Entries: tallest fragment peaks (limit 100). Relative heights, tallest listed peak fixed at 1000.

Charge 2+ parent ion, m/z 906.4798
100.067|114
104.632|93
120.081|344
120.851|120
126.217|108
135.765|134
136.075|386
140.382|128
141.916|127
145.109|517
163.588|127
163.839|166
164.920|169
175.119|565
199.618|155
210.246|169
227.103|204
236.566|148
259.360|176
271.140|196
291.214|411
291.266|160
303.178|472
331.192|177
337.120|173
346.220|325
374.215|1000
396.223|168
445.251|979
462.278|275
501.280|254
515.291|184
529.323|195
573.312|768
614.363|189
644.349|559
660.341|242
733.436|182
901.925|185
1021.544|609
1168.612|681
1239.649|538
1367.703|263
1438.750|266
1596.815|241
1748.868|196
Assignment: (itraq4)-ASAAQAFFTIAGAASGAR
Certainty: 0.99
Runners-up: n/a
Mods: an iTRAQ 4-plex tag on the N-terminus
Elemental formula: C77[13C]3H126N23[15N]O24
Calculated mass: 1810.9448 Da
Mass error: +0.1 ppm
Matched intensity: 62%
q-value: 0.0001
Order taken from the database: F8-I10, A11-A17
Assigned peaks: 120.081 [Imm-F], 145.109 [intact tag], 175.119 [y1], 271.140 [internal AAQ], 303.178 [b2], 346.220 [a3], 374.215 [b3], 445.251 [b4], 573.312 [b5], 644.349 [b6], 660.341 [y8], 1021.544 [y11], 1168.612 [y12], 1239.649 [y13], 1367.703 [y14], 1438.750 [y15], 1596.815 [y17]

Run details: Taxon: Mus musculus. Experimental condition: material: sperm; itraq mix: Cmtm4 knockout and wild type. Proteolytic enzyme: trypsin. For these measurements the instrument was Q Exactive.